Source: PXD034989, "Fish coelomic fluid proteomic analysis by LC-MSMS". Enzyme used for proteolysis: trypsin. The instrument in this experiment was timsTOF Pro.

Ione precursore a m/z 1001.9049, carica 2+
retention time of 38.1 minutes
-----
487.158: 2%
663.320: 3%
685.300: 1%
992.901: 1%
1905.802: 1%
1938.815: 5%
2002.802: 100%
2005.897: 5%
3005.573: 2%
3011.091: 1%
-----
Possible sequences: {"C(cam)YYFSNDKM(ox)DWQSSR": "uncertain"}
Explained peaks:
| m/z | ion |
|---|---|
| 487.158 | b3 |
| 663.320 | y5 |
| 685.300 | y11^2 |
| 992.901 | precursor-H2O^2 |
| 2002.802 | precursor |